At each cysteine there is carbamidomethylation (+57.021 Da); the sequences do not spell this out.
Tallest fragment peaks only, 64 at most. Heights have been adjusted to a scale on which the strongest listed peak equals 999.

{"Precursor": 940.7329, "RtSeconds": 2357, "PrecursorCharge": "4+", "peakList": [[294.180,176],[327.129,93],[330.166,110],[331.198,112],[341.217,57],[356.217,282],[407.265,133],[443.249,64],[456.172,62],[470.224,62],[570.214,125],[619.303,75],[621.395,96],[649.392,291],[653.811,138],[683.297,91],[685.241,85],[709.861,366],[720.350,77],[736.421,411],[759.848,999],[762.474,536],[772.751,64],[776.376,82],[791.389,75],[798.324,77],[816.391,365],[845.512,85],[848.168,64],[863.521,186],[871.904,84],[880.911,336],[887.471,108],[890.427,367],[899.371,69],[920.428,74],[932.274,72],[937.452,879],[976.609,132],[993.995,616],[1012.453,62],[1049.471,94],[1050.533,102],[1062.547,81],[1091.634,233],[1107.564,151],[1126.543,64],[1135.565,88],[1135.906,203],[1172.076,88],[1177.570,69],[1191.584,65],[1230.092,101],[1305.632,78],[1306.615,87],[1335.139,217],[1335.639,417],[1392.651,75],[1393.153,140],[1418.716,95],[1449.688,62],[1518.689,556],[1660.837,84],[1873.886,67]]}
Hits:
1) LLEPPVLTLDPNDENLILEIPDEKEEATSNSPSK: very high
Bond coverage: 22 of 33 | From protein: Transcription initiation factor TFIID subunit 1 (TAF1, P21675) | Protein positions: 515-548 | Precursor neutral mass: 3758.902 Da | Order not shown by the fragments: L1-E3, P4-V6, P11-D13, P21-D22, S29-S31, P32-K34
Identified fragments: y(14)++ at 759.848, y(17)++ at 937.452, y(18)++ at 993.995, y(14)+ at 1518.689, b(7)+ at 762.474, y(24)++ 13C at 1335.639, y(24)+++ at 890.427, y(15)++ at 816.391, y(16)++ at 880.911, b(6)+ at 649.392, b(3)+ at 356.217, b(10)+ at 1091.634, y(24)++ at 1335.139, y(31)+++ 13C at 1135.906, b(8)+ at 863.521, int. PPV at 294.180, y(20)++ at 1107.564, y(25)++ 13C at 1393.153, y(12)++ at 653.811, int. PPVL at 407.265, b(9)+ at 976.609, int. PNDEN at 570.214, y(3)+ at 331.198, int. TLD at 330.166, y(19)++ at 1050.533, a(6)+ at 621.395, y(10)+ at 1049.471, int. DPN at 327.129, int. PNDENL at 683.297, y(31)+++ at 1135.565, y(21)++ at 1172.076, y(12)+ at 1306.615, b(8)-H2O+ at 845.512, y(16)-H2O++ at 871.904, b(15)+ at 1660.837, y(7)+ at 720.350, y(6)+ at 619.303, y(8)+ at 791.389, y(25)++ at 1392.651, y(9)+ at 920.428, y(11)+ at 1177.570, y(17)+ at 1873.886, int. LTLD at 443.249, int. PDEK at 470.224, int. PNDE at 456.172, int. NLI at 341.217

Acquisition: This sample is of Homo sapiens origin. Experimental condition: strain: HEK293T; material: cells. Proteins were subjected to digestion with trypsin. Fragmentation technique: HCD.